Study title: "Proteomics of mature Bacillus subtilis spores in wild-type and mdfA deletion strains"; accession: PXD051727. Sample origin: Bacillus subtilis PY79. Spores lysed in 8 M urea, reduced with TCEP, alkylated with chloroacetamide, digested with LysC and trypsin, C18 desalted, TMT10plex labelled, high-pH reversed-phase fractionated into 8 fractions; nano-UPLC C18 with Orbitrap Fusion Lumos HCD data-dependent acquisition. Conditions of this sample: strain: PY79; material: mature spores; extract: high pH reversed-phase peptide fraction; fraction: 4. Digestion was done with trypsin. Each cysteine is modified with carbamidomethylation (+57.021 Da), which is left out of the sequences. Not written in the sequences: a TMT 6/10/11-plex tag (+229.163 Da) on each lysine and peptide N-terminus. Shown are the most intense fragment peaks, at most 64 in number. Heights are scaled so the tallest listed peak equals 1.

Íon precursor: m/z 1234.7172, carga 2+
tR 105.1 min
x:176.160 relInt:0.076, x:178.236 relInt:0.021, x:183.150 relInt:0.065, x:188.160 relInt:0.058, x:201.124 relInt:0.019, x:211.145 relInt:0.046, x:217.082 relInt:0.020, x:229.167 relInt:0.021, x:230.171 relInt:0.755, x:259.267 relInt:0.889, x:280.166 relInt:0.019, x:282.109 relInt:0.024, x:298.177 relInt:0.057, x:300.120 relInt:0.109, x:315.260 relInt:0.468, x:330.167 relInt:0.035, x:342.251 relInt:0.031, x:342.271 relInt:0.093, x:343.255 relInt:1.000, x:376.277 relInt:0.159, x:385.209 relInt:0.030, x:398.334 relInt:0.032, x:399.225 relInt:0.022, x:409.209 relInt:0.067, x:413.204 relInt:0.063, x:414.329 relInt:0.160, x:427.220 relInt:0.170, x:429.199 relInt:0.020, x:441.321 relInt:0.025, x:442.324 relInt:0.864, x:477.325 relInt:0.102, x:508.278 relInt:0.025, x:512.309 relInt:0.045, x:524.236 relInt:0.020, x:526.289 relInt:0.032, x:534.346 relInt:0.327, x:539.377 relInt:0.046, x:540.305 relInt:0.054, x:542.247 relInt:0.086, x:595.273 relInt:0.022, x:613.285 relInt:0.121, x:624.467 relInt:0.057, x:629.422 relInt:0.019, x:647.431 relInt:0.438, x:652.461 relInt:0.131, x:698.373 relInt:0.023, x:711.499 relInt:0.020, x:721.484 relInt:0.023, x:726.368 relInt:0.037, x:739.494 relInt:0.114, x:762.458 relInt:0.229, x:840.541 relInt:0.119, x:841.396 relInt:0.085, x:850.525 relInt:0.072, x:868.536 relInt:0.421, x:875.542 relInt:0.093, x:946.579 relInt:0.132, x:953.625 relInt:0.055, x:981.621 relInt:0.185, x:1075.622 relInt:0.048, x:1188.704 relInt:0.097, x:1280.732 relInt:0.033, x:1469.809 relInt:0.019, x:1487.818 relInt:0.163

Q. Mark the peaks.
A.
343.255  b1
442.324  b2
230.171  intact tag
315.260  a1
647.431  y4
868.536  b6
534.346  y3
762.458  y5
981.621  b7
427.220  internal PISE
1487.818  y12
414.329  a2
376.277  y1
946.579  y7
652.461  b4
613.285  internal PSDLEA
840.541  a6
739.494  b5
300.120  internal PSD
477.325  y2
1188.704  y9
875.542  y6
542.247  internal PSDLE
850.525  b6-H2O
183.150  internal PI-CO
413.204  internal IPSD
298.177  internal PIS
624.467  a4
953.625  a7
540.305  internal PISEI
1075.622  y8
211.145  internal PI
539.377  b3
330.167  internal ISE
1280.732  b10
282.109  internal PSD-H2O
721.484  b5-H2O
399.225  internal IDIG
217.082  internal SE
711.499  a5
429.199  internal DLEA
1469.809  y12-H2O
280.166  internal PIS-H2O
201.124  internal IS
629.422  y4-H2O

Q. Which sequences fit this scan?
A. IVPISEIPSDLEAIDIGTK
Est. probability: 99%

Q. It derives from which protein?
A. Phosphoglycerate kinase (pgk, P40924), residues 280 to 298.

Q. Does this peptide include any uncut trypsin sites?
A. Missed cleavages: none.

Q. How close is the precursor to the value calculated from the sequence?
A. Theoretical m/z 1234.7168; mass error +0.3 ppm.